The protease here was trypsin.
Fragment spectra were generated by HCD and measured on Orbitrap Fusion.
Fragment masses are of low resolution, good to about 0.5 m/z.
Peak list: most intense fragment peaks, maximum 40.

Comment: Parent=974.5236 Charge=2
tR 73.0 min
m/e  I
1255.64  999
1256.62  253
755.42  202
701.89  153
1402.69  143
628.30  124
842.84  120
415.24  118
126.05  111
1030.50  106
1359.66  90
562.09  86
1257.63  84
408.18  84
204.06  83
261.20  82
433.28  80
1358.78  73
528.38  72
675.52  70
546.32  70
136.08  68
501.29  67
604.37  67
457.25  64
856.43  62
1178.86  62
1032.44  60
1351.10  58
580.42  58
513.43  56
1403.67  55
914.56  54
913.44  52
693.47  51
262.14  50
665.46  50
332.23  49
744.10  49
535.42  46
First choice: LFATLFPQC(pam)TPPTVVSR (prob. 0.80) / LFATLFPQC(cam)TPPTLVSR (prob. 0.05)
More than one peptide fits the precursor and some of the fragments.
Annotated peaks under the best match: b2+ 261.20 | y2+ 262.14 | b3+ 332.23 | b4-H2O+ 415.24 | b4+ 433.28 | b5-H2O+ 528.38 | b5+ 546.32 | y11++ 628.30 | a6+ 665.46 | b6-H2O+ 675.52 | b6+ 693.47 | y12++ 701.89 | y7+ 755.42 | y8+ 856.43 | y9+ 1030.50 | y11+ 1255.64 | y11+ iso1 1256.62 | a12+ 1359.66 | y12+ 1402.69 | y12+ iso1 1403.67